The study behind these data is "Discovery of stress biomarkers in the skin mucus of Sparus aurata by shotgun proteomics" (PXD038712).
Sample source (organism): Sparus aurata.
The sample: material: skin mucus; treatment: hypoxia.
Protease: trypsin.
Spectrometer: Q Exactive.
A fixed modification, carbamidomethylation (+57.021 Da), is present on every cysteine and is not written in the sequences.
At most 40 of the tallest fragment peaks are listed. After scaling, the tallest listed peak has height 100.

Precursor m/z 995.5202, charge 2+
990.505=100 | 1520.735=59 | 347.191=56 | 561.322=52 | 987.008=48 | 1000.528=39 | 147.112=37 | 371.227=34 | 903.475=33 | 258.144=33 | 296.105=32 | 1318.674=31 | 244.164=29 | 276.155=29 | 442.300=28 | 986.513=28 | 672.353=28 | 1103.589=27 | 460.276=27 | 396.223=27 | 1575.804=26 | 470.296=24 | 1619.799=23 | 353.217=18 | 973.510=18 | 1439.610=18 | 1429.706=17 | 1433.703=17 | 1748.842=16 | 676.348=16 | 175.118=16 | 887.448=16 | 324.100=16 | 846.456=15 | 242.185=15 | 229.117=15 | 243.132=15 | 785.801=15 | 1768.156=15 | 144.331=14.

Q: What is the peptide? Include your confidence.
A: {"KLEVSDNTISGGLDTLAEK": 0.98}

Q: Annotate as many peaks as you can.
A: {"147.11": "y1", "229.12": "internal EV", "242.19": "b2", "243.13": "internal LE", "258.14": "y2-H2O", "276.16": "y2", "347.19": "y3", "353.22": "b3-H2O", "371.23": "b3", "442.30": "a4", "460.28": "y4", "470.30": "b4", "561.32": "y5", "672.35": "b6", "676.35": "y6", "846.46": "y8", "887.45": "b8", "903.48": "y9", "986.51": "precursor-H2O(2+)", "987.01": "precursor-NH3(2+)", "990.51": "y10", "1000.53": "b9", "1103.59": "y11", "1318.67": "y13", "1429.71": "b14", "1433.70": "y14", "1520.74": "y15", "1619.80": "y16", "1748.84": "y17"}

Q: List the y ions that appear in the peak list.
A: y1, y2, y3, y4, y5, y6, y8, y9, y10, y11, y13, y14, y15, y16 and y17.